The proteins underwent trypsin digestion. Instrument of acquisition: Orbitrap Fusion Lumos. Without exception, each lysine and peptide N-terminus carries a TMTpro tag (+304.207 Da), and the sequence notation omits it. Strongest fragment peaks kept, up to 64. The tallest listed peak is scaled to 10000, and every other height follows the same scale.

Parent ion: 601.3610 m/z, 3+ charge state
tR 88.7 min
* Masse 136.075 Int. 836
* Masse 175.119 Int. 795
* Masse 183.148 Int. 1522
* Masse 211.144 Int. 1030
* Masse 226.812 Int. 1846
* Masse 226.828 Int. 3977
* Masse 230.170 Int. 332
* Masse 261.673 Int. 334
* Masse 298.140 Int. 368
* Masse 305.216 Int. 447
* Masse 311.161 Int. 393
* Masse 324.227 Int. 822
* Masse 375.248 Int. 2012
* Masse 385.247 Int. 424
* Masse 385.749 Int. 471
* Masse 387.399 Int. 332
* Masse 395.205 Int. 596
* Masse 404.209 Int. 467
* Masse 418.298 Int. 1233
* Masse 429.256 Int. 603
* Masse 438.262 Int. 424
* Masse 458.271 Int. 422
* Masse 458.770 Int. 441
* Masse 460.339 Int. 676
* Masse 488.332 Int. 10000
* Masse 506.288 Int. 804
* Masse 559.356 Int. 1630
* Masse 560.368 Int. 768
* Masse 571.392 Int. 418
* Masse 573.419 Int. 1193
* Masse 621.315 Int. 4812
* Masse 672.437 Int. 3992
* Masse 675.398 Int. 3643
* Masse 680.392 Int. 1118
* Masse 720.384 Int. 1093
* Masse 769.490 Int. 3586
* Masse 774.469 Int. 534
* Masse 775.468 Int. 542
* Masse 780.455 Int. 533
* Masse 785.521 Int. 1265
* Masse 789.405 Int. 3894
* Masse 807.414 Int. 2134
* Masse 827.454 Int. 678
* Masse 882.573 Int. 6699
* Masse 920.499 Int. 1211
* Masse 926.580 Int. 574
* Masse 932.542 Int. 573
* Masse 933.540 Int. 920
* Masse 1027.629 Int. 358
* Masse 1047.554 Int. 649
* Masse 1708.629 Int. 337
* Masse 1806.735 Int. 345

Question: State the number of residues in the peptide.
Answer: 14 residues long.

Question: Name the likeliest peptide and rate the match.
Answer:
  SNDVSLPILVLTAR (secure)

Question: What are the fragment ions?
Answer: 175.119 y1; 305.216 tag ion; 324.227 int(LPI); 385.247 int(VLTA); 506.288 b2; 559.356 y5; 621.315 b3; 672.437 y6; 720.384 b4; 785.521 y7; 789.405 b5-H2O; 807.414 b5; 882.573 y8; 920.499 b6

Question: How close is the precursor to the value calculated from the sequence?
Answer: Calculation gives m/z 601.3617, hence an error of -1.2 ppm.

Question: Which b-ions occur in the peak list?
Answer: b2, b3, b4, b5 and b6.

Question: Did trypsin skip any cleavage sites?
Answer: Count: 0.

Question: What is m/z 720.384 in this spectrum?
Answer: The signal at m/z 720.384 corresponds to b4, namely the first 4 residues (SNDV), charge 1+.